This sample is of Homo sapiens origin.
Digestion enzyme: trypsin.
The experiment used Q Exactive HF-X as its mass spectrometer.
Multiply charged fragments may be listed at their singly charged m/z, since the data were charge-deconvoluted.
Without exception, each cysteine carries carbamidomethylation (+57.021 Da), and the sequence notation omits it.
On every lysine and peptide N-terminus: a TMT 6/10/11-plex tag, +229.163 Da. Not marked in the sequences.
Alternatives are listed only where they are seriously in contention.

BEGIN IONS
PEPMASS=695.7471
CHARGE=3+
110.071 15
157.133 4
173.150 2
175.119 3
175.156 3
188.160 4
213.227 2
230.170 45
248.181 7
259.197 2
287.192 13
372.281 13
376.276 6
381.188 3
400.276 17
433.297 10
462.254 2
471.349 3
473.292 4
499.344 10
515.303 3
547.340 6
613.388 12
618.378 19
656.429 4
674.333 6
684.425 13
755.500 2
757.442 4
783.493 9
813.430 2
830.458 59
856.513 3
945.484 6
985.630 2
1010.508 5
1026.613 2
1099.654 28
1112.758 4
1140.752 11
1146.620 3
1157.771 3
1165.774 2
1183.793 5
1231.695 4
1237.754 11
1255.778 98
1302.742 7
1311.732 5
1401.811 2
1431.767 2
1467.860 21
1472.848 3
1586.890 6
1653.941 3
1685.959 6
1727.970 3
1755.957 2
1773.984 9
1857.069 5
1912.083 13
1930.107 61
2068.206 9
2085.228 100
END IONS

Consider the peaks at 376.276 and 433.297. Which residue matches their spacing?
They sit 57.021 apart, and that matches glycine (G) (residue mass 57.021).

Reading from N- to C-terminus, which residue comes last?
Lysine (K)

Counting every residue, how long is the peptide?
Residues: 14.

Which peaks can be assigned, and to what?
intact tag = 230.17; a1 = 259.20; b1 = 287.19; a2 = 372.28; y1 = 376.28; b2 = 400.28; y2 = 433.30; a3 = 471.35; KD internal = 473.29; b3 = 499.34; y3 = 547.34; b4 = 613.39; y4 = 618.38; a5 = 656.43; b5 = 684.43; a6 = 755.50; b6 = 783.49; y6-NH3 = 813.43; y6 = 830.46; y7 = 945.48; a7 = 1112.76; b7 = 1140.75; b8 = 1255.78; y8 = 1302.74; y9 = 1401.81; b10 = 1467.86; y10 = 1472.85; y11 = 1586.89; y12 = 1685.96; precursor = 2085.23

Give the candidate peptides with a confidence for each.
{"GIVNAVKDPDANGK": 0.99}

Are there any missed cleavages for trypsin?
1 found, after K7.

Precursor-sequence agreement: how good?
Theory gives m/z 695.7472; the error is then -0.2 ppm.